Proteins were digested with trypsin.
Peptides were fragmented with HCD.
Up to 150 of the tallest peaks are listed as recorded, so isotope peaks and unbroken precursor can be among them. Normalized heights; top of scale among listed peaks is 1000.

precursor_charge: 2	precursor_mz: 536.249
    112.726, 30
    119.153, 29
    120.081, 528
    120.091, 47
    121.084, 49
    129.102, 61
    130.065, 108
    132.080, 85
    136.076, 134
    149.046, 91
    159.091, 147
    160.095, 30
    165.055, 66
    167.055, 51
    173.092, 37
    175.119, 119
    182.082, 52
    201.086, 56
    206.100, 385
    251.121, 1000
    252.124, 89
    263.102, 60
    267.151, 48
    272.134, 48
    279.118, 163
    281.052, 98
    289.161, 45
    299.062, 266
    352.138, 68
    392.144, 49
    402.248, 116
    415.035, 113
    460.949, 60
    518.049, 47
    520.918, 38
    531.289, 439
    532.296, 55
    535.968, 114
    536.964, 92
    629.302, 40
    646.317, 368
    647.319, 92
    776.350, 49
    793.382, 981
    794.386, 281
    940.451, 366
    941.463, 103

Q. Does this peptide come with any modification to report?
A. The answer is no.

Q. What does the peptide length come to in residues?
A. A total of 8 residues.

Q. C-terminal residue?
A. R = arginine.

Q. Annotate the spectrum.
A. 120.081 = imm(F), 121.084 = imm(F) iso1, 175.119 = y1, 251.121 = a2, 252.124 = a2 iso1, 263.102 = internal FD, 272.134 = y2-NH3, 279.118 = b2, 289.161 = y2, 392.144 = internal FDE, 402.248 = y3, 531.289 = y4, 532.296 = y4 iso1, 646.317 = y5, 647.319 = y5 iso1, 776.350 = y6-NH3, 793.382 = y6, 794.386 = y6 iso1, 940.451 = y7, 941.463 = y7 iso1

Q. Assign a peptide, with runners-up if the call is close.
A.
1. MFFDELNR - 99%